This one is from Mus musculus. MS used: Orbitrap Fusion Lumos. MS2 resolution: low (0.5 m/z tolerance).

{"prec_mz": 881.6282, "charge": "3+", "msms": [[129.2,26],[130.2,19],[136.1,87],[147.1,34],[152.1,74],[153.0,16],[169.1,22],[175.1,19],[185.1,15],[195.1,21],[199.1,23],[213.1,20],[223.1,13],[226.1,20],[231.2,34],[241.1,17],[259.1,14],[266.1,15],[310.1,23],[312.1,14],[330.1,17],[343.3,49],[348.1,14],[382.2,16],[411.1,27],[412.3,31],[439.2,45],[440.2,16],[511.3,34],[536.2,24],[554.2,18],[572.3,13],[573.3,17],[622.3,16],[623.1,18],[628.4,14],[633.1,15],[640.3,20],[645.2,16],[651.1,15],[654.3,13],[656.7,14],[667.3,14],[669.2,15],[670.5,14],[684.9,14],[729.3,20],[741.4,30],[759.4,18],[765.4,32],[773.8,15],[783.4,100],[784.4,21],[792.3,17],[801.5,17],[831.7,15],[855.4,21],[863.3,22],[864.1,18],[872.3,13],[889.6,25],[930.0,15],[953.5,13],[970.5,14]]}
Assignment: EES[+79.9663]EDDQNHS[+79.9663]DEDNTEVS[+79.9663]PVK
ID confidence: firm
Chemical formula: C94H146N27O56P3
Calculated monoisotopic mass: 2641.8620 Da
Precursor error: +0.3 ppm
Bond coverage: 5 of 20
Protein: Ras-specific guanine nucleotide-releasing factor 1 (Rasgrf1, P27671)
Location: 828-848
Protein's organism: Mus musculus
Fragment annotation:
147.1,y1
343.3,y3
656.7,y11++
930.0,y15++
259.1,b2
129.2,y1-H2O
412.3,y4-H3PO4
511.3,y5-H3PO4
640.3,y6-H3PO4
741.4,y7-H3PO4
855.4,y8-H3PO4
970.5,y9-H3PO4
241.1,b2-H2O
231.2,a2
953.5,y8 or b15++